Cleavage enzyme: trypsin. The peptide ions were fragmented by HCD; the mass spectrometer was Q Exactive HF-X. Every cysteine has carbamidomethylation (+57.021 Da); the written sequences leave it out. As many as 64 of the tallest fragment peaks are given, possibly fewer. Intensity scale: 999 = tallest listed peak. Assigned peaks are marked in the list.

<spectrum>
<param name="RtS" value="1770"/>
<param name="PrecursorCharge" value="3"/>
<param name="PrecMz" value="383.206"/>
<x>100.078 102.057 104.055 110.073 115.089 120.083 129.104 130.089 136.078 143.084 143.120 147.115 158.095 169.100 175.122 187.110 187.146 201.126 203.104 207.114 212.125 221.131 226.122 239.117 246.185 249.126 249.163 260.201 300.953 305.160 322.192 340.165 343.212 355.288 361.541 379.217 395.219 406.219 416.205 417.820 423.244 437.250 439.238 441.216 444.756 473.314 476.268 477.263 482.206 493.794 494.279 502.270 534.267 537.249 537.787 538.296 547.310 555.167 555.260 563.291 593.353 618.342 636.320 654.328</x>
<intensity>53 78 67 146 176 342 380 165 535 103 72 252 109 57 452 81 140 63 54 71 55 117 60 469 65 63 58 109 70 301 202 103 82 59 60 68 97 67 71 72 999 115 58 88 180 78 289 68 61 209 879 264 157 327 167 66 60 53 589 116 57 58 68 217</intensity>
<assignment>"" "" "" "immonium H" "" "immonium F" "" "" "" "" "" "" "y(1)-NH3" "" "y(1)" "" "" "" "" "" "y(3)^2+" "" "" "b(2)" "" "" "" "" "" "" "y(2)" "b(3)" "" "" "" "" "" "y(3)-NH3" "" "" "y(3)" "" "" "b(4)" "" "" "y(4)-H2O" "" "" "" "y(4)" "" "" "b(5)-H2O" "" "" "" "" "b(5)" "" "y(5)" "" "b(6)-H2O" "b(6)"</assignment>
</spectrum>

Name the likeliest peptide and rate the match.
THTTNVATFR
Confidence: almost certain

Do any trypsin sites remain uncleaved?
None were missed.

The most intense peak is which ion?
Identity of m/z 423.244: y(3) - the last 3 residues (TFR), charge 1+.

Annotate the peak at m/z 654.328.
mz=654.328; ion=b(6); description=the first 6 residues (THTTNV), charge 1+

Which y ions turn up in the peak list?
y1, y2, y3, y4 and y5.